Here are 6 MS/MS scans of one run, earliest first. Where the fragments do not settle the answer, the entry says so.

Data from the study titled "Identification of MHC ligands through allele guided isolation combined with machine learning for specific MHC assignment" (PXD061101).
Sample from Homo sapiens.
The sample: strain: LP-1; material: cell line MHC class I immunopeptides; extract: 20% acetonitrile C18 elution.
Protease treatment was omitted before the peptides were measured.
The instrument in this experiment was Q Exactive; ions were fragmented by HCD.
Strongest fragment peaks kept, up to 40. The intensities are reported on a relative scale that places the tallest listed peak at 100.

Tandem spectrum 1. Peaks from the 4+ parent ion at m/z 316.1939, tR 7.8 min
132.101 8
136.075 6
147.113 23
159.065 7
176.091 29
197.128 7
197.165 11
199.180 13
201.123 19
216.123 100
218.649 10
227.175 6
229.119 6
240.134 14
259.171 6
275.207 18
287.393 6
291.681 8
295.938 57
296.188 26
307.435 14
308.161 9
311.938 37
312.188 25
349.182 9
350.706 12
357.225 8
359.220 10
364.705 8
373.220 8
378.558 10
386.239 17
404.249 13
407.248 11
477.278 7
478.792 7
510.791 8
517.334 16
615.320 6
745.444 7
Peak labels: 147.113 (y1), 259.171 (y4(2+)), 275.207 (y2), 308.161 (b5-NH3(2+)), 311.938 (p-NH3(4+)), 312.188 (p-NH3(4+) isotope), 364.705 (b6-NH3(2+)), 373.220 (b6(2+)), 378.558 (y9(3+)), 386.239 (y3-H2O), 404.249 (y3), 478.792 (y8-CH4SO(2+)), 510.791 (y8(2+)), 517.334 (y4), 615.320 (b5-NH3), 745.444 (y6)
Proposed peptide: KIM[Oxidation]KDILEKK
Match probability: 99%
Elemental formula: C56H104N14O16S | Share of listed intensity explained: 35% | Source protein: Heat shock protein HSP 90-alpha (HSP90AA1, P07900) | Taxon: Homo sapiens

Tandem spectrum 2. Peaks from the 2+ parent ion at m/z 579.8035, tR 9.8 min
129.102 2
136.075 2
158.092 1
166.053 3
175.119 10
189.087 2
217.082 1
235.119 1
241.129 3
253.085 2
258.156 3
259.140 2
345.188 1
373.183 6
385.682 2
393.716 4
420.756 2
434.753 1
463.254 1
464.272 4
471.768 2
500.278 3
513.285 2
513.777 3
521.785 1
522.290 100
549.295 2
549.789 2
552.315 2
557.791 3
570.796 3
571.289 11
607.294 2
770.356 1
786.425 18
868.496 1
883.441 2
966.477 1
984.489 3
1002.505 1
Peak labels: 136.075 (Y immonium), 158.092 (y1-NH3), 175.119 (y1), 189.087 (a2), 217.082 (b2), 235.119 (int(PH)), 258.156 (y2-H2O), 259.140 (y2-NH3), 345.188 (y5(2+)), 373.183 (b3), 385.682 (b6(2+)), 393.716 (y6(2+)), 463.254 (y7-NH3(2+)), 471.768 (y7(2+)), 513.285 (y8-H2O(2+)), 513.777 (y8-NH3(2+)), 522.290 (y8(2+)), 552.315 (y4), 570.796 (p-H2O(2+)), 571.289 (p-NH3(2+)), 607.294 (b5), 770.356 (b6), 786.425 (y6), 883.441 (b7), 966.477 (b8-H2O), 984.489 (b8)
Proposed peptide: DTRPHYITR
Match probability: 99%
Elemental formula: C50H79N17O15 | Share of listed intensity explained: 86% | Source protein: Vacuolar protein sorting-associated protein 52 homolog (VPS52, Q8N1B4) | Taxon: Homo sapiens

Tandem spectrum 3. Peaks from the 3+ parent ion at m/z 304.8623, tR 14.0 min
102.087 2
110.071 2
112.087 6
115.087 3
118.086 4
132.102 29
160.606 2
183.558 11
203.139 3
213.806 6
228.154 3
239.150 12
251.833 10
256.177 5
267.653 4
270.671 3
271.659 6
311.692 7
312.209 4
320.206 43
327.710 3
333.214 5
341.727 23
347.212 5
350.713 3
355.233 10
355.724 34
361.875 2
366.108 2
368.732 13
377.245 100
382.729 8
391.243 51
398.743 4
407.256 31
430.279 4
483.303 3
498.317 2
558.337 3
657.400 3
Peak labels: 112.087 (R-NH3 immonium), 132.102 (y1), 203.139 (y2), 239.150 (b2-NH3), 256.177 (b2), 311.692 (b5-NH3(2+)), 320.206 (b5(2+)), 347.212 (b6-NH3(2+)), 355.724 (b6(2+)), 382.729 (b7-NH3(2+)), 391.243 (b7(2+)), 398.743 (y7-NH3(2+)), 407.256 (y7(2+)), 430.279 (y4), 483.303 (b4), 558.337 (y5), 657.400 (y6)
Proposed peptide: VRVQRAAL
Match probability: 98%
Elemental formula: C39H73N15O10 | Share of listed intensity explained: 53% | Source protein: Integrator complex assembly factor BRAT1 (BRAT1, Q6PJG6) | Taxon: Homo sapiens

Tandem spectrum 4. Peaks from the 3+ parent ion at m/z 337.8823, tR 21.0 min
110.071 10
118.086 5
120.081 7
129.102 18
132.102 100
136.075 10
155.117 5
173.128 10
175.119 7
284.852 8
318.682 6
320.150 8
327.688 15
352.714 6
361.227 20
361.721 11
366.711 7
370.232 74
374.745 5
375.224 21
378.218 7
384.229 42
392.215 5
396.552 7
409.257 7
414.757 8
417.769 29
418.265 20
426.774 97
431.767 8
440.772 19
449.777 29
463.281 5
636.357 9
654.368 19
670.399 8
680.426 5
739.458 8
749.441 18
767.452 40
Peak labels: 132.102 (y1), 175.119 (b3-H2O(2+)), 375.224 (b7-H2O(2+)), 384.229 (b7(2+)), 431.767 (b8-H2O(2+)), 440.772 (b8(2+)), 449.777 (y8(2+)), 654.368 (int(PRKQGS)), 680.426 (b6), 739.458 (a7), 749.441 (b7-H2O), 767.452 (b7)
Proposed peptide: LPRKQGSIL
Match probability: 98%
Elemental formula: C45H82N14O12 | Share of listed intensity explained: 43% | Source protein: ATP-dependent DNA/RNA helicase DHX36 (DHX36, Q9H2U1) | Taxon: Homo sapiens

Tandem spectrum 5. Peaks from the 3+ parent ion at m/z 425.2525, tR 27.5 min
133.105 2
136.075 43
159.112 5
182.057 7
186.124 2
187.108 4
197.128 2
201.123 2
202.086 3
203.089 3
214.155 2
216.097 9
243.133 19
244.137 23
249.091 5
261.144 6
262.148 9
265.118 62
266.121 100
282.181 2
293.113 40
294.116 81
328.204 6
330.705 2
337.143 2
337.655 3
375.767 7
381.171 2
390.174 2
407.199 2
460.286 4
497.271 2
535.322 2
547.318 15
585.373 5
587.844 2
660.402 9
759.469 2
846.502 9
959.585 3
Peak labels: 159.112 (a2), 187.108 (b2), 201.123 (y2-NH3), 330.705 (y7(2+)), 460.286 (y5), 497.271 (b5-H2O), 535.322 (y11-H2O(2+)), 547.318 (y6), 587.844 (y12(2+)), 660.402 (y7), 759.469 (y8), 846.502 (y9), 959.585 (y10)
Proposed peptide: VSQISVLSGGKAK
Match probability: 90%
Elemental formula: C55H100N16O18 | Share of listed intensity explained: 12% | Source protein: Actin-related protein 2/3 complex subunit 1B (ARPC1B, O15143) | Taxon: Homo sapiens

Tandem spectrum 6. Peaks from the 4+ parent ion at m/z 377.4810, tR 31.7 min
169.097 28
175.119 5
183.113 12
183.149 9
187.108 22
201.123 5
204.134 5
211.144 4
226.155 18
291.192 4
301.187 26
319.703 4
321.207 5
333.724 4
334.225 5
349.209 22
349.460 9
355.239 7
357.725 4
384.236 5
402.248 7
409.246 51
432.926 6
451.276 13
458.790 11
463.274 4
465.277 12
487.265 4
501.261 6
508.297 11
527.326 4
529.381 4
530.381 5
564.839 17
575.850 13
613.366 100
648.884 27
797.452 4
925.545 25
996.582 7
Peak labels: -
Proposed peptide: none found